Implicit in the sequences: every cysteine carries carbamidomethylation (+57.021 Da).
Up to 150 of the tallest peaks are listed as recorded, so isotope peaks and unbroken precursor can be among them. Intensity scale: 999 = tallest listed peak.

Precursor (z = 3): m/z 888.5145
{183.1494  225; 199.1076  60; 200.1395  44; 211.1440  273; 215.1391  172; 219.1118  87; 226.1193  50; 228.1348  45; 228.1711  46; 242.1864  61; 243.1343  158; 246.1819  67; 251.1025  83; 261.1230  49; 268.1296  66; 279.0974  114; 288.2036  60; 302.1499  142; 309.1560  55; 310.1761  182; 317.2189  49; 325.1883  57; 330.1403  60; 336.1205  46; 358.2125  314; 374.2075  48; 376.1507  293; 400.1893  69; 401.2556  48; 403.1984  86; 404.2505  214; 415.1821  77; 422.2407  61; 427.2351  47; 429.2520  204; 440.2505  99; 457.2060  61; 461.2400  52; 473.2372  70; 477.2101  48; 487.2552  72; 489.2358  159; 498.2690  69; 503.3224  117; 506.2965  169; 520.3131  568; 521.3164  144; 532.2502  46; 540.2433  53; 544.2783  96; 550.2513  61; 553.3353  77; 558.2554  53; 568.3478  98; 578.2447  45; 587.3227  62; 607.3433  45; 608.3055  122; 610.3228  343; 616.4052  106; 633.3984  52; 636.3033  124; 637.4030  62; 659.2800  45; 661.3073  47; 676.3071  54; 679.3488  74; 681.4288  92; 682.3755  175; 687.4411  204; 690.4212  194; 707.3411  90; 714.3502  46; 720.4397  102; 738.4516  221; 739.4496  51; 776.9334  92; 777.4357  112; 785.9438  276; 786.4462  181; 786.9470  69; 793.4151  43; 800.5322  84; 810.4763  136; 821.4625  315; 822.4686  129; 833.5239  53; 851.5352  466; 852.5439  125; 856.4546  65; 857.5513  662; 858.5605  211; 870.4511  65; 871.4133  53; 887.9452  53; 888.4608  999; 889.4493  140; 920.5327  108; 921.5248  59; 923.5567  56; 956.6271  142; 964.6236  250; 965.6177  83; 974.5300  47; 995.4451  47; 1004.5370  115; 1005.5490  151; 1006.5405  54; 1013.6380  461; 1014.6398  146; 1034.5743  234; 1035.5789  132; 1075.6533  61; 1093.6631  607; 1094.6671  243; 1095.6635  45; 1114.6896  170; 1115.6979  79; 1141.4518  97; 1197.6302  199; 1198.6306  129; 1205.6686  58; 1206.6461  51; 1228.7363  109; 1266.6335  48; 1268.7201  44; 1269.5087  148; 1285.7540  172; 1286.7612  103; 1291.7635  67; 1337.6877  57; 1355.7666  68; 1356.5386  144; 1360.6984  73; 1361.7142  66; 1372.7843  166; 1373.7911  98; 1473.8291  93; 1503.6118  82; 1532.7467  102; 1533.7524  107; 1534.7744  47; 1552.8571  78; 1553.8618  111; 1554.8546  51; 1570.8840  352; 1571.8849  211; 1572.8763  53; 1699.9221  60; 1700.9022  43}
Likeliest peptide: GLLKPGATIIEPTSGNTGVGLALVSAVK (near certain)
Modifications: none
Elemental formula: C119H207N31O37
Calculated monoisotopic mass: 2662.5269 Da
Error: -2.0 ppm
Bond coverage: 20 of 27
Precursor neutral mass: 2662.522 Da
Order not fixed by the main ion series: G1-A7, V27-K28
Peak annotations: 199.11 internal-PT, 215.14 internal-TI, 226.12 internal-PGA, 228.17 y2-H2O, 242.19 internal-LK, 243.13 internal-IE, 246.18 y2, 317.22 y3, 330.14 internal-GNTG, 404.25 y4, 415.18 internal-EPTS, 440.25 internal-PGATI, 457.21 internal-PTSGN, 503.32 y5, 553.34 internal-PGATII, 558.26 internal-PTSGNT, 616.41 y6, 637.40 b7, 687.44 y7, 720.44 b8-H2O, 738.45 b8, 739.45 b8+i, 776.93 y17-H2O^2, 777.44 y17-NH3^2, 785.94 y17^2, 786.45 y17^2+i, 786.95 y17^2+2i, 800.53 y8, 833.52 b9-H2O, 851.54 b9, 852.54 b9+i, 857.55 y9, 858.56 y9+i, 956.63 y10, 964.62 b10, 1005.55 y21-NH3^2, 1013.64 y11, 1014.64 y11+i, 1075.65 b11-H2O, 1093.66 b11, 1094.67 b11+i, 1095.66 b11+2i, 1114.69 y12, 1115.70 y12+i, 1228.74 y13, 1268.72 y14-NH3, 1285.75 y14, 1286.76 y14+i, 1291.76 b13, 1355.77 y15-NH3, 1372.78 y15, 1373.79 y15+i, 1473.83 y16, 1552.86 y17-H2O, 1553.86 y17-NH3, 1554.85 y17-NH3+i, 1570.88 y17, 1571.88 y17+i, 1572.88 y17+2i, 1699.92 y18

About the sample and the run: Sample organism: Segatella baroniae B14. The protease used was trypsin. For these measurements the instrument was Q Exactive HF and fragmentation was done by HCD.